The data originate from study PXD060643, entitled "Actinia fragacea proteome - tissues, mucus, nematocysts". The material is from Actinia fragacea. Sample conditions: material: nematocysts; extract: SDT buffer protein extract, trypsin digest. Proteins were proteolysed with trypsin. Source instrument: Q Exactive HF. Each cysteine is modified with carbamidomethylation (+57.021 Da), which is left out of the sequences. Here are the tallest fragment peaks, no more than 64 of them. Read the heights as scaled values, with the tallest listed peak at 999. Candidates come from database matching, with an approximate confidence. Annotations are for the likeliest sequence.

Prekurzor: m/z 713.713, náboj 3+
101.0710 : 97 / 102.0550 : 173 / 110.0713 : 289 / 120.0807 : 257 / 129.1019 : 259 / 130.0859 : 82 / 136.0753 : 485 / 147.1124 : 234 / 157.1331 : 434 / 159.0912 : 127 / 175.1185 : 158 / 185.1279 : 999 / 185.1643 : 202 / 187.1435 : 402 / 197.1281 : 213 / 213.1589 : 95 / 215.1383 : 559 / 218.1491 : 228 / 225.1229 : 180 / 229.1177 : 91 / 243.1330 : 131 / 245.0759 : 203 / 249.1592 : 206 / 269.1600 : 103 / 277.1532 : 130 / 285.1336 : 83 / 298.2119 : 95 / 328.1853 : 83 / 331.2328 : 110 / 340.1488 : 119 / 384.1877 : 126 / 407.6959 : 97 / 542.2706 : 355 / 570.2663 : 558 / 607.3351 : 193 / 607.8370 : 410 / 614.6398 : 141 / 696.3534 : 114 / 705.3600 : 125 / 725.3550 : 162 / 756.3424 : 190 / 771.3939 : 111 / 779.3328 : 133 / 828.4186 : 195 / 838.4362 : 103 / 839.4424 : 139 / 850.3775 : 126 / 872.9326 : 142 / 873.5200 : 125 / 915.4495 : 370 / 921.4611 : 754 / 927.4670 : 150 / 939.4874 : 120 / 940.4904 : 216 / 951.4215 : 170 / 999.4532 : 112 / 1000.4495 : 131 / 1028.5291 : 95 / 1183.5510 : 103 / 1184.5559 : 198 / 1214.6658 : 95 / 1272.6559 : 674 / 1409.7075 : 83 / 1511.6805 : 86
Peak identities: 147.1124: y(1), 218.1491: y(2), 331.2328: y(3), 771.3939: y(7), 828.4186: y(8), 915.4495: y(9), 1028.5291: y(10), 1272.6559: y(12), 1409.7075: y(13), 705.3600: y(13)++, 872.9326: y(16)++, 921.4611: y(17)++, 614.6398: y(17)+++, 185.1279: b(2), 298.2119: b(3), 129.1019: y(1)-H2O, 130.0859: y(1)-NH3, 696.3534: y(13)-H2O++, 838.4362: b(16)-H2O++, 157.1331: a(2), 229.1177: internal-DI, 285.1336: internal-FH, 570.2663: internal-PSTFH, 110.0713: imm. H, 120.0807: imm. F
Ranked matches:
  LAIPSTFHPFISGPNNDIAK, probability 0.99
Molecular formula: C99H151N25O28
Monoisotopic mass: 2138.1160 Da
Share of listed intensity explained: 48%
Backbone bonds with an ion: 12 of 19
Observed mass: 2138.117 Da
Residues the ladder does not order: L1-A2, S5-F7, P9-F10, P14-D17